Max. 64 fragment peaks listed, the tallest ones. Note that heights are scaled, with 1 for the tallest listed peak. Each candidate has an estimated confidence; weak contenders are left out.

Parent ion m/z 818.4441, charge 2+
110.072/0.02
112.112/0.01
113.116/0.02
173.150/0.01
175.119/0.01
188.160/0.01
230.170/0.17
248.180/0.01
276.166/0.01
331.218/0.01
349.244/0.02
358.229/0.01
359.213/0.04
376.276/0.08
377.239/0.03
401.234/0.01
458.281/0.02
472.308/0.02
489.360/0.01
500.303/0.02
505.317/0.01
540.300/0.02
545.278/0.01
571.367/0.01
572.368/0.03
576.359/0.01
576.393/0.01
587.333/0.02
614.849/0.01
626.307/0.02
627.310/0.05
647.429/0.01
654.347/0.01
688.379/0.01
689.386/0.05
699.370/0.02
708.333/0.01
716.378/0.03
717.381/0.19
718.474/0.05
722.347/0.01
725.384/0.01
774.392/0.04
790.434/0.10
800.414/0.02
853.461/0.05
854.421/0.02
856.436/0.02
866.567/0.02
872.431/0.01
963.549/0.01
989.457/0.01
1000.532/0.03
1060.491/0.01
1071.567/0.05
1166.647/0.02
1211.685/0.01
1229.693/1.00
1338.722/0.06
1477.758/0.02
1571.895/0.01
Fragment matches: [(230.170, "cleaved tag"), (376.276, "y1"), (359.213, "b1"), (331.218, "a1"), (545.278, "b3"), (989.457, "b7"), (576.393, "y3"), (1060.491, "b8"), (489.360, "y2"), (647.429, "y4"), (963.549, "y7")]
Peptide call: [+229.1629]-EGEQC[+57.0215]GVASLK[+229.1629]
How sure: high
Mods: a TMT 6/10/11-plex tag on the N-terminus, carbamidomethylation on C5 and a TMT 6/10/11-plex tag on K11 | Elemental formula: C63[13C]8H120N16[15N]2O23S | Share of listed intensity explained: 15% | Backbone bonds with an ion: 7 of 10 | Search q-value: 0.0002 | From protein: Uncharacterized protein SAV1921 (SAV1921, Q99SW6) | Residues: 57-67 | Precursor neutral mass: 1634.874 Da

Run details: Sample from Staphylococcus aureus. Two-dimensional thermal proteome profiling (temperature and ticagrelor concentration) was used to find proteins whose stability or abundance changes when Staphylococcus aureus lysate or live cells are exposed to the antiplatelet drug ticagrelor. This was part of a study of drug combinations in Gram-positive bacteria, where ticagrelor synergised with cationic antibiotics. The sample: tmt mix: ticagrelor doses and temperatures (2D thermal proteome profiling). The proteins underwent trypsin digestion. Acquisition was done on Q Exactive.